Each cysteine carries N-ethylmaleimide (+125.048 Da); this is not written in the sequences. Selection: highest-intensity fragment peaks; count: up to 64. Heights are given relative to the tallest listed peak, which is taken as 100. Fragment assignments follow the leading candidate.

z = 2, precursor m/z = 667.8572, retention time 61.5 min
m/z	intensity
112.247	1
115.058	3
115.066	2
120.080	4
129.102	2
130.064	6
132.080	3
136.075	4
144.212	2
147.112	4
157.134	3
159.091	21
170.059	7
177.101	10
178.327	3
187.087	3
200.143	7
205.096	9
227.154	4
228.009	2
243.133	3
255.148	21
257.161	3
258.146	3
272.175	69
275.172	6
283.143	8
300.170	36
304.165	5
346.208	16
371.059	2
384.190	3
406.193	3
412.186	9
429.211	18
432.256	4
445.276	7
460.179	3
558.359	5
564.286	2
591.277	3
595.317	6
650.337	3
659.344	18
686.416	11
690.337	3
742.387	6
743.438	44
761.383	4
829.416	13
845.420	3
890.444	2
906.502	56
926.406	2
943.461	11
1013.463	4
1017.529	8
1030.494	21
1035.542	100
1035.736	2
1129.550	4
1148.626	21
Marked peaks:
mz,ion
147.11,y1 +K
275.17,y2 +Q
346.21,y3 +A
445.28,y4 +V
558.36,y5 +L
686.42,y7 +GA
743.44,y8 +G
906.50,y9 +Y
1035.54,y10 +E
1148.63,y11 +L
300.17,b2 +WL
429.21,b3 +E
890.44,b8
129.10,y1-H2O
257.16,y2-H2O
258.15,y2-NH3
1017.53,y10-H2O
272.18,a2
659.34,p-NH3++
243.13,int LE
406.19,int LEY
136.08,imm(Y)
159.09,imm(W)
Assignment: WLEYGGALVAQK
Match probability: 0.99
Mods: none | Formula: C63H95N15O17 | Calculated mass: 1333.7030 Da | Intensity explained: 68% | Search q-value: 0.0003 | Observed mass: 1333.700 Da | Residues the ladder does not order: G6-A7
Further peaks fit a co-eluting peptide: GFVSNSFYSGLR, 2+, precursor 667.33. Ions: b2 205.10, b3 304.17, y4 432.26, y5 595.32, y6 742.39, y7 829.42, y8 943.46, y9 1030.49

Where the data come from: Organisms in this study: Yarrowia lipolytica and Rhodotorula toruloides. The sample: strain: IFO0880; material: cells; method: label-free data-dependent acquisition, Orbitrap Fusion Lumos. The sample was digested using trypsin. Fragmented by HCD.